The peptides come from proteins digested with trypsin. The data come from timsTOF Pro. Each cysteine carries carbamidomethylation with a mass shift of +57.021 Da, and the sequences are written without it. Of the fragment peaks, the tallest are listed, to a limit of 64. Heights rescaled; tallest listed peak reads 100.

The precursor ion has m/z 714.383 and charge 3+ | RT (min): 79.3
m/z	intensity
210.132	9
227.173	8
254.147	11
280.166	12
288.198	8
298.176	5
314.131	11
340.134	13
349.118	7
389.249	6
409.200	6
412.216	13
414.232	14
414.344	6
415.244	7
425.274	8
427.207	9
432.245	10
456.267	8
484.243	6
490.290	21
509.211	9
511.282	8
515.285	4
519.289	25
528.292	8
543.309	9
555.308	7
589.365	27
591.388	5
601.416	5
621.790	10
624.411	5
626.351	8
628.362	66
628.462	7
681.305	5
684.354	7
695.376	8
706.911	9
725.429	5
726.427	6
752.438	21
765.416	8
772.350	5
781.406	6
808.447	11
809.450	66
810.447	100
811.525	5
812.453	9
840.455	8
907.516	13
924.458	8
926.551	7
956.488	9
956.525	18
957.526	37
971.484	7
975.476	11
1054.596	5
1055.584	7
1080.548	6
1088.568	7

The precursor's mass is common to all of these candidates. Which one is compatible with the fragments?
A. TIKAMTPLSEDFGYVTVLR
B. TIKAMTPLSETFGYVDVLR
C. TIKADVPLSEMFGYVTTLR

Best fit: C
Looking at matched b and y ions, we get 1 for A, 1 for B and 10 for C.

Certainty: 0.99
Peak annotations: {"int PLS-18": 280.166, "y2": 288.198, "int PLS": 298.176, "y3": 389.249, "int KADV": 414.232, "y4": 490.290, "b5-18": 511.282, "b10-17^2": 519.289, "y5": 589.365, "b6": 628.362, "b7": 725.429, "y6": 752.438, "y7": 809.450, "b9-18": 907.516, "y8": 956.525, "b10": 1054.596}